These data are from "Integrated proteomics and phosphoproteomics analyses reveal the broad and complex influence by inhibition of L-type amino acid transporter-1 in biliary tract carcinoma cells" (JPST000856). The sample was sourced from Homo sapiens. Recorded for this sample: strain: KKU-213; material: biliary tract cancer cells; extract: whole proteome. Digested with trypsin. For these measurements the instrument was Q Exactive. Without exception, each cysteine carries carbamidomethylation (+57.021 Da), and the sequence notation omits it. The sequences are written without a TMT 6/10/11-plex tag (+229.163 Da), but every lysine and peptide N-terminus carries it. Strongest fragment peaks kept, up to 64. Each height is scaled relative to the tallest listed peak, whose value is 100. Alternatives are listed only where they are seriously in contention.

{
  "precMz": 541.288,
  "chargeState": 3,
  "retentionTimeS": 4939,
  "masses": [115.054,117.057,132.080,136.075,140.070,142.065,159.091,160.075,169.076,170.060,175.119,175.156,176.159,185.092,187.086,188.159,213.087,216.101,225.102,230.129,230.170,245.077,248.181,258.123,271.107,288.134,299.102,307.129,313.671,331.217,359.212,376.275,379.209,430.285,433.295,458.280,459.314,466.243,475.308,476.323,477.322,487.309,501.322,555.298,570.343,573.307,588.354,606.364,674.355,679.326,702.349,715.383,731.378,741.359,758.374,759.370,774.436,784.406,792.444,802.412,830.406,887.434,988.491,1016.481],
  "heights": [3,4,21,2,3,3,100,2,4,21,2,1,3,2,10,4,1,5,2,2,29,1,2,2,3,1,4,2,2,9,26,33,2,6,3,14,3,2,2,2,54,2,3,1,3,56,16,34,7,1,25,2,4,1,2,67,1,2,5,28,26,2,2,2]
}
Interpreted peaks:
159.091  immonium W
759.370  b5
573.307  b3
477.322  y2
606.364  y3
376.275  y1
230.170  tag ion
802.412  a6
359.212  b1
830.406  b6
702.349  b4
588.354  y3-H2O
458.280  b2
331.217  a1
674.355  a4
430.285  a2
792.444  y4
731.378  a5
459.314  y2-H2O
988.491  a7
230.129  int(AW-CO)
258.123  int(AW)
1016.481  b7
245.077  int(DE)
774.436  y4-H2O
555.298  b3-H2O
741.359  b5-H2O
Candidate peptides:
* EVDEGAWETK - 0.99
PTMs: only the fixed ones; Molecular formula: C66[13C]8H114N14[15N]2O24; Bonds covered: 9 of 9; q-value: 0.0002; Source protein: Protein LYRIC (MTDH, Q86UE4); Species: Homo sapiens; Measured neutral mass: 1620.842 Da; Residues the ladder does not order: none